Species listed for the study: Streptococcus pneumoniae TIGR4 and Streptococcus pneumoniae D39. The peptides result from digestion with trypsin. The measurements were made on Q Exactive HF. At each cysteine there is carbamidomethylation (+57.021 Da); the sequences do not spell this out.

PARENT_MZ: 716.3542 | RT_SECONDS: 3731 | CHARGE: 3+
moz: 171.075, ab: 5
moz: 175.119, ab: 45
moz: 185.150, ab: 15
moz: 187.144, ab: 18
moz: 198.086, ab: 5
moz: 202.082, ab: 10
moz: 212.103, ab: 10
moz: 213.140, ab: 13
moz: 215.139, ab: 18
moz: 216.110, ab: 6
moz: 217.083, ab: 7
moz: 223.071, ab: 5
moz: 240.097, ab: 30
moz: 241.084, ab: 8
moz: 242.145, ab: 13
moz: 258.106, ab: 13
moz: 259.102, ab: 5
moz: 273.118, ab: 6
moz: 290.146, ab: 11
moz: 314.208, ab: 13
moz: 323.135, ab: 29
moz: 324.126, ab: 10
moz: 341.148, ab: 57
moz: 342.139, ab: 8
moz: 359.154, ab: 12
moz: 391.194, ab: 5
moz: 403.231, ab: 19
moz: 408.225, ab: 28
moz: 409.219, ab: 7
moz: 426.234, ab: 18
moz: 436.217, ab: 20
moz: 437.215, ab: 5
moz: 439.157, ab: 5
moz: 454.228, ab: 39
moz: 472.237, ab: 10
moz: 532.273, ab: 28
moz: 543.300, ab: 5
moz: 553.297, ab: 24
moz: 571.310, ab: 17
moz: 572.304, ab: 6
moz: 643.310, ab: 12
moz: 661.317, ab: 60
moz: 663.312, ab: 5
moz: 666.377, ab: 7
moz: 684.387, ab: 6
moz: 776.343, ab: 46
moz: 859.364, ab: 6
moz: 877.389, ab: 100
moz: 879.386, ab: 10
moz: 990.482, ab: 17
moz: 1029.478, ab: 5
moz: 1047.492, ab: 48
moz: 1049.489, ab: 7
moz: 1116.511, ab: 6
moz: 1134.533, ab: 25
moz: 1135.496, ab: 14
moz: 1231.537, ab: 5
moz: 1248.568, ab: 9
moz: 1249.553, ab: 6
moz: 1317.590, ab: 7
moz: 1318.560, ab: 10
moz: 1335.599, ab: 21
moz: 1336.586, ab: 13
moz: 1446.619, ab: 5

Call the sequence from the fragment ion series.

In neutral form, the 3+ precursor at m/z 716.3542 has a mass of 2146.041 Da.

y series read C-terminus first; origin at water plus a proton (19.018):
y1 175.119: +156.101 = R
y2 290.146: +115.027 = D
y3 403.231: +113.085 = L/I
y4 532.273: +129.042 = E
y5 661.317: +129.044 = E
y6 776.343: +115.026 = D
y7 877.389: +101.046 = T
y8 990.482: +113.093 = L/I
y9 1047.492: +57.010 = G
y10 1134.533: +87.041 = S
y11 1248.568: +114.035 = N
y12 1335.599: +87.031 = S
Going from the last y ion to the whole peptide (MH+): 811.45 = residues left unassigned

Beginning at a proton (1.007), read the b ions from the N-terminus:
b2 258.106: +257.099 = a mass that would fit A + W, or C(+57.02) + P, or E + Q
b3 359.154: +101.048 = T
b4 472.237: +113.083 = L/I
b5 571.310: +99.073 = V
b6 684.387: +113.077 = L/I

The complement of y 1335.599 lies 128.07 from b 684.387: Q

What the steps support is {257.099}TLVLQSNSGLTDEELDR; they leave the rest open. Each L may be isoleucine.

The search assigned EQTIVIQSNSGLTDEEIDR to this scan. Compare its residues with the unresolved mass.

EQ weighs 257.101, for the gap of 257.099.
Calculated mass 2146.039 Da; observed 2146.041 Da.

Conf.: 99%
Ion assignments:
y1	175.119
y2	290.146
y3	403.231
y4	532.273
y5	661.317
y6	776.343
y7	877.389
y8	990.482
y9	1047.492
y10	1134.533
y11	1248.568
y12	1335.599
b2	258.106
b3	359.154
b4	472.237
b5	571.310
b6	684.387
y2-NH3	273.118
y5-H2O	643.310
y9-H2O	1029.478
y10-H2O	1116.511
y11-NH3	1231.537
y12-H2O	1317.590
y12-NH3	1318.560
y13-NH3	1446.619
b2-H2O	240.097
b2-NH3	241.084
b3-H2O	341.148
b4-H2O	454.228
b5-H2O	553.297
b6-H2O	666.377
int TI-CO	187.144
int SN	202.082
int TI	215.139
int TD	217.083
int NSG	259.102
int TIV	314.208